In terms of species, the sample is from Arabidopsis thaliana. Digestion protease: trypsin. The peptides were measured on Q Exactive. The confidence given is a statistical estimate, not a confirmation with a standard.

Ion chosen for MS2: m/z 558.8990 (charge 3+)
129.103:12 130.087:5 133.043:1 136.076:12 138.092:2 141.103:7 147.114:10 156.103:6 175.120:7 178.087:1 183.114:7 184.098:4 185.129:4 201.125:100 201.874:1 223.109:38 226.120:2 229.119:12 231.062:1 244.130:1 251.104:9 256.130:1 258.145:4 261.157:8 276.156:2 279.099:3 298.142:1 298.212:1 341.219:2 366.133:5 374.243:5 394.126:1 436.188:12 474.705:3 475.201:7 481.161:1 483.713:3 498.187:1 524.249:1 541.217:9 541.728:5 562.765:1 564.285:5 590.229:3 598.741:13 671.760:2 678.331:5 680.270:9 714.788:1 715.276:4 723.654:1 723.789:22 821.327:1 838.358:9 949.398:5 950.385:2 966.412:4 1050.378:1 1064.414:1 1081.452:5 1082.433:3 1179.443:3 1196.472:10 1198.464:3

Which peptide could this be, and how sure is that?
DLSYDDQC(+57.02)NKC(+57.02)EK - 0.99

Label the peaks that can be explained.
147.114: y(1), 276.156: y(2), 436.188: y(3), 564.285: y(4), 678.331: y(5), 838.358: y(6), 966.412: y(7), 483.713: y(7)²⁺, 1081.452: y(8), 1196.472: y(9), 598.741: y(9)²⁺, 680.270: y(10)²⁺, 723.789: y(11)²⁺, 229.119: b(2), 129.103: y(1)-H2O, 130.087: y(1)-NH3, 258.145: y(2)-H2O, 821.327: y(6)-NH3, 949.398: y(7)-NH3, 474.705: y(7)-H2O²⁺, 475.201: y(7)-NH3²⁺, 1064.414: y(8)-NH3, 1179.443: y(9)-NH3, 590.229: y(9)-NH3²⁺, 671.760: y(10)-NH3²⁺, 714.788: y(11)-H2O²⁺, 715.276: y(11)-NH3²⁺, 298.142: b(3)-H2O, 201.125: a(2), 223.109: int. SY-CO, 231.062: int. DD, 251.104: int. SY, 279.099: int. YD, 366.133: int. SYD, 394.126: int. YDD, 481.161: int. SYDD, 133.043: immonium C(cam), 136.076: immonium Y